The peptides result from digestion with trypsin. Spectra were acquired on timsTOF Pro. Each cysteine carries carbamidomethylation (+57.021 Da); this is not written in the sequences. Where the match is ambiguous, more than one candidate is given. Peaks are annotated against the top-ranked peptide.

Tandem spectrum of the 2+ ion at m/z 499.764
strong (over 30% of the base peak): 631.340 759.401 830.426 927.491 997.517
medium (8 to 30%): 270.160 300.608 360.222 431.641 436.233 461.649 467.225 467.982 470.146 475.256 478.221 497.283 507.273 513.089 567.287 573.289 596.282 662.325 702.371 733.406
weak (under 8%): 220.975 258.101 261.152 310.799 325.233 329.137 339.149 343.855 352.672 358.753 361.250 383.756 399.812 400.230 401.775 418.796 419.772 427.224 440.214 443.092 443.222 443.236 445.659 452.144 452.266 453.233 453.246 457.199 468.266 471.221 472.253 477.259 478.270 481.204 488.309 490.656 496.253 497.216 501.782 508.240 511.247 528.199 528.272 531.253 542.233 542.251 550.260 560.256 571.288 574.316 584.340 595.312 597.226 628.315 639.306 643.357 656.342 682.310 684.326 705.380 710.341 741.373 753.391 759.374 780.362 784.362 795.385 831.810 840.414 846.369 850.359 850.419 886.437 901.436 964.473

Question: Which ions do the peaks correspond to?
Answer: {"y4": 360.22, "y5 +D": 475.26, "y6 +V": 574.32, "y7 +G": 631.34, "y8 +A": 702.37, "y9 +G": 759.40, "y10 +A": 830.43, "y11 +P": 927.49, "b8": 639.31, "b9 +A": 710.34, "y9-H2O": 741.37, "PAGAGV internal": 453.25}

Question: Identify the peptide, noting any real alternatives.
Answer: APAGAGVDAAAK (99%)

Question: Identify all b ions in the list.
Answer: b8 and b9.

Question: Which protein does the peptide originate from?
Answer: Serine-pyruvate aminotransferase (CCNA_02687, A0A0H3CB84), residues 412 to 423.